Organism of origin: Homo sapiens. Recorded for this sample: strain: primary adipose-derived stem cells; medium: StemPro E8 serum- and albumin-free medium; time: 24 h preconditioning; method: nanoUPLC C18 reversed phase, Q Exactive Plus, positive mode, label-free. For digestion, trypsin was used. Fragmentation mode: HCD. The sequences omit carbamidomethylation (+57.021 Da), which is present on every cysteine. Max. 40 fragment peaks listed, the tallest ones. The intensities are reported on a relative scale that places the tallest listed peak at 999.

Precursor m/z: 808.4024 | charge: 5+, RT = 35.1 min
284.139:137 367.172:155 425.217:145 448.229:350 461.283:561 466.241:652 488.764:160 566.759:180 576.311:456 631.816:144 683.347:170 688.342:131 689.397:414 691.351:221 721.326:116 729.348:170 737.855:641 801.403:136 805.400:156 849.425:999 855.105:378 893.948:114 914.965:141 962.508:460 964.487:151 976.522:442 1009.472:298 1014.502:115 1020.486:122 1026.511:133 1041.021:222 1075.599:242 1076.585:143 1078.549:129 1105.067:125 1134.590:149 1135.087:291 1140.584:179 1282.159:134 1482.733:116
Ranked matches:
1. HQTVPQNTGGKNPDPWAKNLNEKDYELLCLDGTRK as its M+1 isotope (very likely)
PTMs: only the fixed ones
Elemental formula: C174H274N52O57S
Calculated mass: 4035.9861 Da
Matched intensity: 71%
Bond coverage: 17 of 34
Protein: Serotransferrin (TF, P02787)
Order taken from the database: H1-T3, P5-Q6, T8-G10, K11-N12, P13-D14, P15-W16, N19-K23, D24-E26, G32-K35
Assignments: internal-PW at 284.139, b3 at 367.172, y7^2+ at 425.217, b4-H2O at 448.229, y4 at 461.283, b4 at 466.241, y5 at 576.311, b12^2+ at 631.816, y6 at 689.397, b6 at 691.351, b14-NH3^2+ at 729.348, b14^2+ at 737.855, b7 at 805.400, y7 at 849.425, y21^3+ at 855.105, y8 at 962.508, b10 at 1020.486, y17^2+ at 1041.021, y9 at 1075.599, y18^2+ at 1105.067, y19^2+ at 1140.584, y21^2+ at 1282.159, y12 at 1482.733